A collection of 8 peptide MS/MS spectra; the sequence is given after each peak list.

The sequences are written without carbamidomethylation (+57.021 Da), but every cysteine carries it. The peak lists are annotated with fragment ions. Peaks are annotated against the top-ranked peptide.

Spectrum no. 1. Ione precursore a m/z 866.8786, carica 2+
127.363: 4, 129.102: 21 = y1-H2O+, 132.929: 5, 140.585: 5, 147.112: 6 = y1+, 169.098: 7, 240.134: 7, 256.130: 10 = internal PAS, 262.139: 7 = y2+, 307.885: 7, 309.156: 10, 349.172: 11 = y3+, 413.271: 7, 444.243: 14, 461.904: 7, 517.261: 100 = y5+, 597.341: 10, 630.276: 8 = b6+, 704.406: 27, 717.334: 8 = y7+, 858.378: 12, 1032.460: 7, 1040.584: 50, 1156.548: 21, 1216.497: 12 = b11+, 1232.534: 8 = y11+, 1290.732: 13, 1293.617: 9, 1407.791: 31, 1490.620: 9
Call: KDDAAEEEQAEPASDK - fairly high
Molecular formula: C69H109N19O33
Intensity explained: 42%
Cleavages seen: 7 of 15
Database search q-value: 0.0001
Residues the ladder does not order: K1-A5, E7-Q9, A10-E11, P12-A13

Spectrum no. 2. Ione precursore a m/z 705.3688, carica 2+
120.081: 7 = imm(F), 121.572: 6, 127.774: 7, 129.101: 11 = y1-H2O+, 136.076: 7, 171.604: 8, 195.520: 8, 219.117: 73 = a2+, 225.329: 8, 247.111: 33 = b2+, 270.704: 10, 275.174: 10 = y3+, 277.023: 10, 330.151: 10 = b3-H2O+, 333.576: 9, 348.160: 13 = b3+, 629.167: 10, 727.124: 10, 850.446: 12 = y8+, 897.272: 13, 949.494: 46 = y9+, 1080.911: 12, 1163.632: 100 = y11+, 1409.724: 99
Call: M[Oxidation]VTIVDEAFLAGK - fairly high
Molecular formula: C63H104N14O20S
Intensity explained: 59%
Cleavages seen: 5 of 12
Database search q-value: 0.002
Residues the ladder does not order: M1-V2, D6-L10, A11-K13

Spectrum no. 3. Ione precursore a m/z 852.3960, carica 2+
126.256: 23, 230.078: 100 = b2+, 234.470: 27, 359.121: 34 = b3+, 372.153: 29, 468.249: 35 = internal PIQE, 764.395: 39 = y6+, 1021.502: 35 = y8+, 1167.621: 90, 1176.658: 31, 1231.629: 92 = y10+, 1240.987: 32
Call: DNENPIQELEIDM[Oxidation]K - fairly high
Molecular formula: C70H114N18O29S
Intensity explained: 59%
Cleavages seen: 5 of 13
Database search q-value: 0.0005
Residues the ladder does not order: D1-N2, P5-I6, Q7-E8, L9-K14

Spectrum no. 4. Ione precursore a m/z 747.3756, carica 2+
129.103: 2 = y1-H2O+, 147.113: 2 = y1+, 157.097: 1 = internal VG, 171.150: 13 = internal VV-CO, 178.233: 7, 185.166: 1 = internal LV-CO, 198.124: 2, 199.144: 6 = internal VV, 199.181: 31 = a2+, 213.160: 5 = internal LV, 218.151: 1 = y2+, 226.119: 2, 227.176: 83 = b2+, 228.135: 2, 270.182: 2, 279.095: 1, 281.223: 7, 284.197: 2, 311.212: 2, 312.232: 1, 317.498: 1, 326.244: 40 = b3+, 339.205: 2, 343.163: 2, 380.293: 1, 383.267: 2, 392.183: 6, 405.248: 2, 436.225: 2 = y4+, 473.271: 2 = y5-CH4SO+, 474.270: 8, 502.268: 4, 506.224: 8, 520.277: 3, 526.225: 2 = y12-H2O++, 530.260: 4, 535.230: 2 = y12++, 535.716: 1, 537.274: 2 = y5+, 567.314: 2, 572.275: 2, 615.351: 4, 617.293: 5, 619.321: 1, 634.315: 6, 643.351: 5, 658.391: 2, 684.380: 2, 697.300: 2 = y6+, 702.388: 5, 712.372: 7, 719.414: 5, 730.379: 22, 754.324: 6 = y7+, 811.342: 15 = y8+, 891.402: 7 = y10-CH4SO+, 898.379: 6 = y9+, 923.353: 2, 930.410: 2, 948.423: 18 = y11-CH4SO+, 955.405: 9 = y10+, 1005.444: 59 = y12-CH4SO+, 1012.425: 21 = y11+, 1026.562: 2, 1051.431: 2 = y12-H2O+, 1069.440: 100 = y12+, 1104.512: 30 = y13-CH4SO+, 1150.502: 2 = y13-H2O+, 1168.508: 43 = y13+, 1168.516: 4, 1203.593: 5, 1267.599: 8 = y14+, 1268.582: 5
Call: LLVVGGGSGGCTM[Oxidation]AAK - high
Molecular formula: C61H108N18O21S2
Intensity explained: 77%
Cleavages seen: 13 of 15
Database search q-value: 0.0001
Residues the ladder does not order: M13-A14

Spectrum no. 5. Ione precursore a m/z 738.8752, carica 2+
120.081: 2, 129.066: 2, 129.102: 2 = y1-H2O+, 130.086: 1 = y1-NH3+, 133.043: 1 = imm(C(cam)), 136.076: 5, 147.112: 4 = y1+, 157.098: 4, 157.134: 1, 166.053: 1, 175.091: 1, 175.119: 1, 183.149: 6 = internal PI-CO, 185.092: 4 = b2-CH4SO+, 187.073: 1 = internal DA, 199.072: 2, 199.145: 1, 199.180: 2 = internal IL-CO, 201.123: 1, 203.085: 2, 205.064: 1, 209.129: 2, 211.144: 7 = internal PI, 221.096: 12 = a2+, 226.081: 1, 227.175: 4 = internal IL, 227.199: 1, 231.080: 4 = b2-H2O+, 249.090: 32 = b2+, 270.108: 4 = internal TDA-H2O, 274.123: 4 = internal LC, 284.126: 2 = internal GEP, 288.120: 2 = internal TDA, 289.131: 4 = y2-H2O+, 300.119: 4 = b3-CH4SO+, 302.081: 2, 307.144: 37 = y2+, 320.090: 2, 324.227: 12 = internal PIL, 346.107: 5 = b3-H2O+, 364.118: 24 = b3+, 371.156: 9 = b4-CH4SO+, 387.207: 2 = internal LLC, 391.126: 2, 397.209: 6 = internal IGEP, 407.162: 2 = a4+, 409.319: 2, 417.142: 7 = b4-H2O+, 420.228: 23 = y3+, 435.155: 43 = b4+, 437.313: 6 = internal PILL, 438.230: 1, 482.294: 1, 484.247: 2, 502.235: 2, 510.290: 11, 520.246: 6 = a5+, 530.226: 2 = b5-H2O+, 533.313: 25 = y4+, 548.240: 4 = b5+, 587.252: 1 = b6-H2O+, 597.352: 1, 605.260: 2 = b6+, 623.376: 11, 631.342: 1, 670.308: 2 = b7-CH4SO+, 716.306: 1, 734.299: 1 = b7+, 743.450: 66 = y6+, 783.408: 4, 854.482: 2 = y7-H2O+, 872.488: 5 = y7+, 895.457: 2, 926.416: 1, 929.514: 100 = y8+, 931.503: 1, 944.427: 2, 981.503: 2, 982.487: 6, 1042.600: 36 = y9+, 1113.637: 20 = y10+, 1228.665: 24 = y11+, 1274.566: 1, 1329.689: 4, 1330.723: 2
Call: M[Oxidation]TDAIGEPILLCK - high
Molecular formula: C63H109N15O21S2
Intensity explained: 86%
Cleavages seen: 10 of 12
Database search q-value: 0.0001
Residues the ladder does not order: M1-T2, P8-I9

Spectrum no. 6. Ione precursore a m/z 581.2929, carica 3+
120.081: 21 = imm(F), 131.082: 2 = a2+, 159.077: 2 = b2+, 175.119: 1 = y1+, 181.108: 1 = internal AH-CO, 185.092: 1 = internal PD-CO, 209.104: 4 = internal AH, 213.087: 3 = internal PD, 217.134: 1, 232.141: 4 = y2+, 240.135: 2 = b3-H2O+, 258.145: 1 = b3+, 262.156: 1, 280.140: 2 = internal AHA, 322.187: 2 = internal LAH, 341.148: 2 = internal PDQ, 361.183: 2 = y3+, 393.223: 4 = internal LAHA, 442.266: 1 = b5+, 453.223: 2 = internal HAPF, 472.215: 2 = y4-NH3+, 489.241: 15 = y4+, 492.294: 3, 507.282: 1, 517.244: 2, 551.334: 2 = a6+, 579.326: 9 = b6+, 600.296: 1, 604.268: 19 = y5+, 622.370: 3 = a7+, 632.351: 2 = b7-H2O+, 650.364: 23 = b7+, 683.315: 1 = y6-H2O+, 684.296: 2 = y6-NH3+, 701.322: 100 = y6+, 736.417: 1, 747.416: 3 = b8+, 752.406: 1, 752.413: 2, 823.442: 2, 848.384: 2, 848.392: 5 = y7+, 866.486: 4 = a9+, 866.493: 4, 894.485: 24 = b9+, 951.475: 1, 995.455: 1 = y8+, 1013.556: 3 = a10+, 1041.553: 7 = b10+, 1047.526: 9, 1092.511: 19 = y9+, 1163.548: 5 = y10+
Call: ASVLAHAPFFPDQEGR - high
Molecular formula: C79H116N22O23
Intensity explained: 90%
Cleavages seen: 13 of 15
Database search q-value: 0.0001
Residues the ladder does not order: A1-S2, L4-A5

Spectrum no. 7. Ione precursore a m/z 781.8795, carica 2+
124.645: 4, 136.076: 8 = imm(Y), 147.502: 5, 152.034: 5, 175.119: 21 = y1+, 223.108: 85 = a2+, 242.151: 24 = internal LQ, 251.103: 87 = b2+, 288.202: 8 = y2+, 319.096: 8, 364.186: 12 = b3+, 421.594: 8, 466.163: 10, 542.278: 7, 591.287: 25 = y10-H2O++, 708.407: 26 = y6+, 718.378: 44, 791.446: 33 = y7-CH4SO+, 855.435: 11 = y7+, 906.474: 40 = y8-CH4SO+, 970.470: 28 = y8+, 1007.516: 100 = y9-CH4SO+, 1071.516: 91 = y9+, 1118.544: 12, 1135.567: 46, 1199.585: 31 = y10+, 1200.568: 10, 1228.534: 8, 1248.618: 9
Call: SYLQTDM[Oxidation]GSYLLR - high
Molecular formula: C68H107N17O23S
Intensity explained: 78%
Cleavages seen: 8 of 12
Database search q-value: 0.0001
Residues the ladder does not order: S1-Y2, G8-L11

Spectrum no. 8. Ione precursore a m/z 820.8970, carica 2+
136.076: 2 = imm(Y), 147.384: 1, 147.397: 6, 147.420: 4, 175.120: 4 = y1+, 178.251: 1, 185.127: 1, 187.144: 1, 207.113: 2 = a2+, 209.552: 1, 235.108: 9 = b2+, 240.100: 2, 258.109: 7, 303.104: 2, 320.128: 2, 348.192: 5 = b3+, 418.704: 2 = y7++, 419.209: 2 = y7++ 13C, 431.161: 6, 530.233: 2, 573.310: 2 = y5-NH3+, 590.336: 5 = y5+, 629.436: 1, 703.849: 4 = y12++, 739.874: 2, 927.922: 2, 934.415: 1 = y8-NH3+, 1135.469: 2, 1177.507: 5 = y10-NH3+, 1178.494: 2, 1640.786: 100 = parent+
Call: YALVGWDMDTTGRR - fairly high
Molecular formula: C71H109N21O22S
Intensity explained: 76%
Cleavages seen: 5 of 13
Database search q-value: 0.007
Residues the ladder does not order: Y1-A2, V4-D7, M8-D9, T10-R13

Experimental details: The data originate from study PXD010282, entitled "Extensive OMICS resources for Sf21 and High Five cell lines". Species in the dataset: Spodoptera frugiperda and Trichoplusia ni. Proteogenomic resource study building genome assemblies and gene predictions for the insect cell lines Sf21 (Spodoptera frugiperda) and High Five (Trichoplusia ni). Deep proteomes of each cell line were acquired to validate predicted genes; there is no experimental treatment. Digestion was done with trypsin. Peaks come from MaxQuant's processed lists, in which most multiply charged fragments are given as 1+.